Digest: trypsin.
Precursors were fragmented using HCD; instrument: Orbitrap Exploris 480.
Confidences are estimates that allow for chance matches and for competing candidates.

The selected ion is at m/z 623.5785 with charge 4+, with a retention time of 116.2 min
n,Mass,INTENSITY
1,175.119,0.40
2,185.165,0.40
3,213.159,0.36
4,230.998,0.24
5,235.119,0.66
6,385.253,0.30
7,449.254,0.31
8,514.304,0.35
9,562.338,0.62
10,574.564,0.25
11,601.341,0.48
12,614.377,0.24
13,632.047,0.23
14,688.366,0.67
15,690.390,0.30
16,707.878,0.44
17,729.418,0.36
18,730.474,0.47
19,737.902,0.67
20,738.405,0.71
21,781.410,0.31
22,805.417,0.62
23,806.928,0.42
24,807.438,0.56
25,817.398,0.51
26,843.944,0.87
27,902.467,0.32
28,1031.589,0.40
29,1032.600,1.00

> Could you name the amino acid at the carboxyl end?
R = arginine.

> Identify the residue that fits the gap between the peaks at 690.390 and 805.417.
The difference is 115.027, which corresponds to aspartate (D), residue mass 115.027.

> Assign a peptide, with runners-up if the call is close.
HPTLLQDPDLRQFLESSELPR (99%)

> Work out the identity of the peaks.
175.119 → y1 +R
385.253 → y3 +LP
514.304 → y4 +E
601.341 → y5 +S
688.366 → y6 +S
817.398 → y7 +E
737.902 → y12^2
843.944 → y14^2 +PD
235.119 → b2 +HP
449.254 → b4 +TL
562.338 → b5 +L
690.390 → b6 +Q
805.417 → b7 +D
902.467 → b8 +P
707.878 → b12^2
781.410 → b13^2 +F
738.405 → y12^2 M+1

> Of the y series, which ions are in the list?
y1, y3, y4, y5, y6, y7, y12 and y14.

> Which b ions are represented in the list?
b2, b4, b5, b6, b7, b8, b12 and b13.